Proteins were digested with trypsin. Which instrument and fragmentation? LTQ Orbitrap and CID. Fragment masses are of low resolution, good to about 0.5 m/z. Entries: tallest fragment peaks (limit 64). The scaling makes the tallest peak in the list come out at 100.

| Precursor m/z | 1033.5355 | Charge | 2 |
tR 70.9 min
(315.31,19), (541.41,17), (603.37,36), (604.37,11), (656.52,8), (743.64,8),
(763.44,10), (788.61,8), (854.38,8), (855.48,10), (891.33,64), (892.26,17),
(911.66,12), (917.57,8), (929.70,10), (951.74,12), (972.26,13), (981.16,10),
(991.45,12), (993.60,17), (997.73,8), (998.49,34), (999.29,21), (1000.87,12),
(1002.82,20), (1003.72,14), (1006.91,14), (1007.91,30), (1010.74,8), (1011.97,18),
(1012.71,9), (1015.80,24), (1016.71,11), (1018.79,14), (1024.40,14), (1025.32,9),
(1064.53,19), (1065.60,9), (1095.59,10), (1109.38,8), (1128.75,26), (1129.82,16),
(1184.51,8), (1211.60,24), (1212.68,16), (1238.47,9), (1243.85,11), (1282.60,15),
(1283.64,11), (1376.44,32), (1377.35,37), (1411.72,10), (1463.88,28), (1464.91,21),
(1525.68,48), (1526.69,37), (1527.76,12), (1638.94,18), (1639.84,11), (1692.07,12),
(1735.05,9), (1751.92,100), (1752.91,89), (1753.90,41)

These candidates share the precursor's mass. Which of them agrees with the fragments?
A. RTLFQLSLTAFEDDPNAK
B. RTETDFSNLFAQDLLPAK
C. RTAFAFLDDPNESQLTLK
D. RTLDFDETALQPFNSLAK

B - RTETDFSNLFAQDLLPAK. b and y ion matches: 3 for A, 15 for B, 2 for C and 0 for D.

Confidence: confident
Peak identities: 315.31 [y3]; 541.41 [y5]; 603.37 [b5]; 604.37 [b5 iso1]; 656.52 [y6]; 763.44 [b13²⁺]; 855.48 [y8]; 1024.40 [p-H2O²⁺]; 1064.53 [b9]; 1065.60 [b9 iso1]; 1211.60 [b10]; 1212.68 [b10 iso1]; 1282.60 [b11]; 1283.64 [b11 iso1]; 1463.88 [y13]; 1464.91 [y13 iso1]; 1525.68 [b13]; 1526.69 [b13 iso1]; 1638.94 [b14]; 1639.84 [b14 iso1]; 1751.92 [b15]; 1752.91 [b15 iso1]